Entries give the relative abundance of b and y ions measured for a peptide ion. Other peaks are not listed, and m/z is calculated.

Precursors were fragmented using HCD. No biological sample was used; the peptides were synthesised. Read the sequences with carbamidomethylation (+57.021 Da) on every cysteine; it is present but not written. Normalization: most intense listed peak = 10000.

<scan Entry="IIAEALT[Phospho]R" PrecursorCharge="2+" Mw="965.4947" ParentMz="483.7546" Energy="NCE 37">
<masses>175.1190 227.1754 298.2125 540.2542 669.2968 740.3339 853.4179</masses>
<heights>6401 10000 1500 1801 500 7798 1400</heights>
<ion>"y1" "b2" "b3" "y4" "y5" "y6" "y7"</ion>
</scan>

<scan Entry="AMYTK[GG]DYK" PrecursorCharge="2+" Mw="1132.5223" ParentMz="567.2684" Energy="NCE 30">
<masses>147.1128 203.0849 310.1761 366.1482 425.2031 466.2296 467.1959 531.7499 667.3409 768.3887 824.3607 931.4520 1062.4924</masses>
<heights>700 2200 2600 300 800 1899 200 700 2000 5098 300 10000 500</heights>
<ion>"y1" "b2" "y2" "b3" "y3" "y6++" "b4" "y7++" "y4" "y5" "b6" "y6" "y7"</ion>
</scan>

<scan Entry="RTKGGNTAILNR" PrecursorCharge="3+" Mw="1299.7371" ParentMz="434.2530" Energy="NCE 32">
<masses>175.1190 201.6266 222.1399 250.6506 258.1561 289.1619 307.6721 358.1959 386.2510 393.7145 402.2459 443.2725 450.2565 500.2939 515.3300 586.3671 614.3369 687.4148 715.3846 786.4217</masses>
<heights>4399 200 100 400 700 2000 700 500 500 700 9702 400 400 1801 10000 8501 2100 2300 300 1000</heights>
<ion>"y1" "y3++" "b4++" "b5++" "b2" "y2" "b6++" "b7++" "b3" "b8++" "y3" "b4" "b9++" "b5" "y4" "y5" "b6" "y6" "b7" "b8"</ion>
</scan>

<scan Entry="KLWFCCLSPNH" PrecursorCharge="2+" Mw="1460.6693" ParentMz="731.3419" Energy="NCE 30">
<masses>156.0768 242.1863 270.1197 367.1725 428.2656 444.1786 454.2045 517.7128 548.2593 567.2885 575.3340 610.7524 667.2944 727.3192 735.3647 887.3499 895.3953 1008.4794 1034.4182 1095.5115 1192.5642 1220.4976 1306.6071 1333.5817</masses>
<heights>10000 1801 1500 8101 2300 100 3501 100 200 600 1200 500 100 1500 600 2600 400 900 3000 2200 200 3201 1000 700</heights>
<ion>"y1" "b2" "y2" "y3" "b3" "y7++" "y4" "y8++" "b8++" "y5" "b4" "y9++" "y10++" "y6" "b5" "y7" "b6" "b7" "y8" "b8" "b9" "y9" "b10" "y10"</ion>
</scan>

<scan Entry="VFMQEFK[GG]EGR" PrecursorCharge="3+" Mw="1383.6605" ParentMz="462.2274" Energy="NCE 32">
<masses>175.1190 232.1404 247.1441 361.1830 375.6983 504.2489 512.7497 569.7691 603.3209 643.3033 750.3893 879.4319 1007.4905 1024.4921 1138.5310</masses>
<heights>2100 3601 2500 5098 1000 600 1100 900 4399 400 5801 10000 5000 400 500</heights>
<ion>"y1" "y2" "b2" "y3" "y5++" "y7++" "b7++" "y8++" "y4" "y9++" "y5" "y6" "y7" "b7" "y8"</ion>
</scan>

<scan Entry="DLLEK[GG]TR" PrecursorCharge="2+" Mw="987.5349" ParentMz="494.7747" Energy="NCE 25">
<masses>175.1190 229.1183 276.1666 342.2024 380.7192 437.2613 471.2449 518.3045 647.3471 760.4312 814.4305</masses>
<heights>800 6802 1801 2200 6802 800 700 3601 9600 10000 400</heights>
<ion>"y1" "b2" "y2" "b3" "y5++" "y6++" "b4" "y3" "y4" "y5" "b6"</ion>
</scan>

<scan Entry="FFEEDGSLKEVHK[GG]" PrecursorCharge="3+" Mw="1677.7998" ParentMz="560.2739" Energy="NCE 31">
<masses>261.1557 295.1441 398.2146 424.1867 434.2560 477.7720 497.2831 506.2827 563.7962 626.3256 628.3175 692.8388 754.4206 766.3730 867.5047 954.5367 1011.5582 1126.5851 1255.6277</masses>
<heights>2900 1700 2200 200 200 200 1000 1500 1500 1000 3301 10000 1500 6602 600 300 700 700 200</heights>
<ion>"y1" "b2" "y2" "b3" "y6++" "y7++" "y3" "y8++" "y9++" "y4" "y10++" "y11++" "y5" "y12++" "y6" "y7" "y8" "y9" "y10"</ion>
</scan>

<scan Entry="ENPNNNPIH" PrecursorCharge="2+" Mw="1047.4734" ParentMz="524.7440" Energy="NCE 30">
<masses>156.0768 244.0928 269.1608 366.2136 403.2012 480.2565 594.2994 708.3423 805.3951</masses>
<heights>3000 1500 400 1899 10000 700 1000 1400 5298</heights>
<ion>"y1" "b2" "y2" "y3" "y7++" "y4" "y5" "y6" "y7"</ion>
</scan>

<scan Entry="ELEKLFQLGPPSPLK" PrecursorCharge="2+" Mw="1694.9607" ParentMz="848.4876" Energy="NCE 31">
<masses>147.1128 243.1339 260.1969 357.2496 372.1765 444.2816 500.2715 541.3344 613.3555 638.3872 662.9030 695.4086 727.4243 760.4240 808.4927 888.4825 936.5513 1001.5666 1058.5880 1083.6198 1196.7037 1339.7256 1453.8413 1549.8624</masses>
<heights>2759 1379 690 6553 2413 1035 1035 1379 4138 8276 2413 10000 1379 2069 3794 1379 2413 1724 1724 6553 4138 1379 345 690</heights>
<ion>"y1" "b2" "y2" "y3" "b3" "y4" "b4" "y5" "b5" "y6" "y12++" "y7" "y13++" "b6" "y8" "b7" "y9" "b8" "b9" "y10" "y11" "b12" "y13" "b14"</ion>
</scan>

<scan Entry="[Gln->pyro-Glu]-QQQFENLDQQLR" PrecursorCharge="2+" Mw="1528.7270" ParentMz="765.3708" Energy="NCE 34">
<masses>175.1190 240.0979 288.2030 368.1565 416.2616 515.2249 544.3202 644.2675 659.3471 772.4312 871.3945 886.4741 1015.5167 1162.5851</masses>
<heights>3000 5098 1600 10000 1500 1500 3701 300 4600 2900 700 5498 4600 3101</heights>
<ion>"y1" "b2" "y2" "b3" "y3" "b4" "y4" "b5" "y5" "y6" "b7" "y7" "y8" "y9"</ion>
</scan>

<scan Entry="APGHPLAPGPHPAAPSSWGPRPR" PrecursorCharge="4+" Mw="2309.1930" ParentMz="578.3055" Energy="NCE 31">
<masses>169.0972 175.1190 226.1186 272.1717 363.1775 399.7165 426.8949 448.2429 460.2303 504.9321 516.7723 520.2752 523.9393 555.7938 556.2902 573.3143 579.9692 582.3470 591.3123 600.8173 617.6639 636.3358 639.8387 644.3515 650.0148 695.7012 708.3682 714.7083 756.8946 785.4053 798.4257 833.9317 869.4503 925.9922 974.5187 1032.5374</masses>
<heights>900 300 200 300 3999 300 1700 400 200 300 1600 1200 300 1100 6699 600 2800 100 1200 200 500 300 10000 900 8901 200 300 300 400 400 800 2500 700 200 500 300</heights>
<ion>"b2" "y1" "b3" "y2" "b4" "b9++" "y12+++" "b10++" "b5" "y14+++" "b11++" "y9++" "y15+++" "y10++" "y16+++" "b6" "y17+++" "y5" "y11++" "b13++" "y18+++" "b14++" "y12++" "b7" "y19+++" "y20+++" "y13++" "y21+++" "y14++" "y15++" "b9" "y16++" "y17++" "y18++" "y19++" "b11"</ion>
</scan>

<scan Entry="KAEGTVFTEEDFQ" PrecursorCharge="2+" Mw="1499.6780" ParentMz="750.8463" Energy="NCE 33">
<masses>147.0764 200.1394 294.1448 329.1819 386.2034 409.1718 487.2511 538.2144 586.3195 733.3879 768.3046 834.4356 963.4782 1092.5208 1207.5477</masses>
<heights>10000 400 3999 600 300 200 800 100 2200 1801 100 900 900 300 2400</heights>
<ion>"y1" "b2" "y2" "b3" "b4" "y3" "b5" "y4" "b6" "b7" "y6" "b8" "b9" "b10" "b11"</ion>
</scan>

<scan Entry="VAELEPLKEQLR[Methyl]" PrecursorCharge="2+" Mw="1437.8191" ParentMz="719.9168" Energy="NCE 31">
<masses>171.1128 189.1346 300.1554 413.2395 430.2773 449.2794 513.8007 542.2820 559.3198 570.3428 634.8641 670.3826 687.4148 800.4988 897.5516 1026.5942 1139.6783 1268.7208</masses>
<heights>1500 1400 2600 900 200 2500 300 500 500 900 1600 1400 600 200 10000 2100 900 500</heights>
<ion>"b2" "y1" "b3" "b4" "y3" "y7++" "y8++" "b5" "y4" "y9++" "y10++" "y11++" "y5" "y6" "y7" "y8" "y9" "y10"</ion>
</scan>

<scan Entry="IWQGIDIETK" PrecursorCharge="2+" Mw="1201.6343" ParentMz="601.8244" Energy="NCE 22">
<masses>147.1128 248.1605 300.1707 377.2031 428.2292 452.2427 485.2507 490.2871 545.2824 598.3348 605.3141 713.3617 718.3981 775.4196 826.4457 903.4782 955.4883 1056.5360 1089.5575</masses>
<heights>300 700 8599 600 2600 1200 500 400 4199 400 1300 200 600 6802 200 10000 200 100 900</heights>
<ion>"y1" "y2" "b2" "y3" "b3" "y8++" "b4" "y4" "y9++" "b5" "y5" "b6" "y6" "y7" "b7" "y8" "b8" "b9" "y9"</ion>
</scan>